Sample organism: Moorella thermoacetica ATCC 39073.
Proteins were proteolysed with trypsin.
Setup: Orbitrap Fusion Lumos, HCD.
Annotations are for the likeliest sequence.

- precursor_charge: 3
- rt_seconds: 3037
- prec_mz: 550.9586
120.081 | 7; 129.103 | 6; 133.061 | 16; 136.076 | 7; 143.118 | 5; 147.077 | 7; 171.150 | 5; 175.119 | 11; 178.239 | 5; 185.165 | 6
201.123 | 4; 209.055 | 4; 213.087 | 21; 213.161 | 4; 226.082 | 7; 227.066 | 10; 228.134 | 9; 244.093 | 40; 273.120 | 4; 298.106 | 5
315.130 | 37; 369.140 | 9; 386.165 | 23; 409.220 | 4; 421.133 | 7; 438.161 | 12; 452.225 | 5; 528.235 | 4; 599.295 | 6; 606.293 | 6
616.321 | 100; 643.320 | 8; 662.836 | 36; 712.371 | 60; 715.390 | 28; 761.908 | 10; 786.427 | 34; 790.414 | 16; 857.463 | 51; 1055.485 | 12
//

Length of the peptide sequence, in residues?
15 amino acid residues.

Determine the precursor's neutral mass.
It is 1649.854 Da, since (m/z − 1.00728) × 3 gives that value.

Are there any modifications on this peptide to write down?
No, there is none to report.

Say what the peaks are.
y1 +R = 175.119 | y3 +YA = 409.220 | y5 +SF = 643.320 | y9 = 1055.485 | y10++ +R = 606.293 | y11++ +L = 662.836 | y12++ +V = 712.371 | y13++ +V = 761.908 | y14++ +G = 790.414 | b3 +AGV = 228.134 | Imm-F = 120.081 | Imm-Y = 136.076

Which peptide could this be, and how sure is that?
1. AGVVLRPAEDSFYAR: confident, 99%

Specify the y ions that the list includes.
y1, y3, y5, y9, y10, y11, y12, y13 and y14.